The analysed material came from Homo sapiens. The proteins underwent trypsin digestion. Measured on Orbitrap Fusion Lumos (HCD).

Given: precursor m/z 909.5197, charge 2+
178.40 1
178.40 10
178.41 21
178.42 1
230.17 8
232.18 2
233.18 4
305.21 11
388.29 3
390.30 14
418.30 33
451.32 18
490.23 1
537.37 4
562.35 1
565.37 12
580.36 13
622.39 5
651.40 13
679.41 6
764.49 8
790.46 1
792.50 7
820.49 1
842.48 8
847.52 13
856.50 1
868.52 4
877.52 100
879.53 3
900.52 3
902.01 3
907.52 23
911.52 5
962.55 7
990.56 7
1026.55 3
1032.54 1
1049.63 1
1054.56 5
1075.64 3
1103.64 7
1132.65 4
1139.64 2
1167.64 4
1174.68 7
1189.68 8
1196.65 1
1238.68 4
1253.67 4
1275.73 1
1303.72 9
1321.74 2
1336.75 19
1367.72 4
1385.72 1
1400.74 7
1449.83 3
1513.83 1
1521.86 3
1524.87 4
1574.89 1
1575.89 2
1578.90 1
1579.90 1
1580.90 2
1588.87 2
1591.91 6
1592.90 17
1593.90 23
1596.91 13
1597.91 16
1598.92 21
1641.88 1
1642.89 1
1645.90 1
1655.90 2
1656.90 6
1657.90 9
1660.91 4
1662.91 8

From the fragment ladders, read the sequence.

Given a precursor m/z of 909.5197 and a charge of 2+, the neutral mass equals 1817.025 Da.

We read the y series from the C-terminus, starting from water plus a proton (19.018):
y1 451.32: +432.30 = K(+304.21)
y2 580.36: +129.04 = E
y3 651.40: +71.04 = A
y4 764.49: +113.09 = L/I
y5 911.52: +147.03 = M(+15.99)
y6 1026.55: +115.03 = D
y7 1139.64: +113.09 = L/I
y8 1196.65: +57.01 = G
y9 1253.67: +57.02 = G
y10 1400.74: +147.07 = F
MH+ minus the last y ion: 417.29 = L/I with the terminal +304.21

b ladder (N-terminus first), start = proton (1.007):
b1 418.30: +417.29 = L/I with the terminal +304.21
b2 565.37: +147.07 = F
b3 622.39: +57.02 = G
b4 679.41: +57.02 = G
b5 792.50: +113.09 = L/I
b6 907.52: +115.02 = D
b7 1054.56: +147.04 = M(+15.99)
b8 1167.64: +113.08 = L/I
b9 1238.68: +71.04 = A
b10 1367.72: +129.04 = E
Interval from the last b ion to the full peptide (MH+ less H2O): 432.30 = K(+304.21)

[+304.2071]-IFGGLDM[+15.9949]LAEK[+304.2071] is the matched peptide, and its calculated mass is 1817.025 Da. Caveat: nothing in these steps tells L from I.

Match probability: 99%
Ion assignments:
305.21: whole tag
390.30: a1
418.30: b1
451.32: y1
537.37: a2
562.35: y2-H2O
565.37: b2
580.36: y2
622.39: b3
651.40: y3
679.41: b4
764.49: y4
792.50: b5
847.52: y5-CH4SO
877.52: parent-CH4SO 2+
879.53: a6
900.52: parent-H2O 2+
907.52: b6
911.52: y5
962.55: y6-CH4SO
990.56: b7-CH4SO
1026.55: y6
1054.56: b7
1075.64: y7-CH4SO
1103.64: b8-CH4SO
1132.65: y8-CH4SO
1139.64: y7
1167.64: b8
1174.68: b9-CH4SO
1189.68: y9-CH4SO
1196.65: y8
1238.68: b9
1253.67: y9
1303.72: b10-CH4SO
1336.75: y10-CH4SO
1367.72: b10
1400.74: y10